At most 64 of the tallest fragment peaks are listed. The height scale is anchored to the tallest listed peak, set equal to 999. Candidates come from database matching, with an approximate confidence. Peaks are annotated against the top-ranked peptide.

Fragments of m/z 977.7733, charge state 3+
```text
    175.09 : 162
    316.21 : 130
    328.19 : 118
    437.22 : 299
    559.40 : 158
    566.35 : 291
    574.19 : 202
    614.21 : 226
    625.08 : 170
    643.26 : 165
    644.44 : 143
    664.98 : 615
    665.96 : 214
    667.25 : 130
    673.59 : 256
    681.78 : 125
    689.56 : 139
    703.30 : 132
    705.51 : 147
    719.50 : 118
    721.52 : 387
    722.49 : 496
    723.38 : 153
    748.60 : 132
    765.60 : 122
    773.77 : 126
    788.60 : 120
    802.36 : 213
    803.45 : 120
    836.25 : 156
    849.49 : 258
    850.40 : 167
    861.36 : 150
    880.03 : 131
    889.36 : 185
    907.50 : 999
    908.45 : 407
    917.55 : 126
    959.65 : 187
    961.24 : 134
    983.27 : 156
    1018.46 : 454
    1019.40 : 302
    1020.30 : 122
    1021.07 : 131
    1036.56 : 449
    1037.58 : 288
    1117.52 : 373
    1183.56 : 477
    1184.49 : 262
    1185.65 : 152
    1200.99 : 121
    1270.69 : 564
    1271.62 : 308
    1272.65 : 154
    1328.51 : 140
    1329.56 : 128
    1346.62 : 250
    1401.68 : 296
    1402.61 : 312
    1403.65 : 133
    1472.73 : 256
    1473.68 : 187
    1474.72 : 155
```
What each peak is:
ion	m/z
y1	175.09
b3	316.21
y3	437.22
b10++	559.40
y4	566.35
b6	643.26
b13-H2O++	721.52
y6	722.49
y6 13C	723.38
a8	861.36
b8	889.36
y8	907.50
y8 13C	908.45
b9	1018.46
b9 13C	1019.40
y9	1036.56
y9 13C	1037.58
b10	1117.52
y10 or b22++	1183.56
y11	1270.69
y11 13C	1271.62
b12-H2O	1328.51
b12	1346.62
y12	1401.68
y12 13C	1402.61
y13	1472.73
y13 13C	1473.68
Candidate peptides:
1) VTDPDDMDEVQTLAMSFEGQGVEYVR 99%
Modified residues: none; Calculated mass: 2930.2950 Da; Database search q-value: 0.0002; Neutral mass: 2930.298 Da; Residues whose order the peaks leave open: V1-D3, P4-D6, M7-D8, Q11-T12, S16-F17, G19-Q20, G21-V22, Y24-V25

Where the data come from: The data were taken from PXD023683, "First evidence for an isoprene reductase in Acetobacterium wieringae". Conditions of this sample: organism: enrichment culture (Acetobacterium wieringae and Comamonas sp.); material: cells; medium: H2/bicarbonate minimal medium; treatment: no isoprene; time: 10 days. Proteins were cut into peptides with trypsin. The measurements used Orbitrap Fusion Lumos as the mass spectrometer and HCD for fragmentation. Low-resolution MS/MS; allow 0.5 m/z on fragment masses.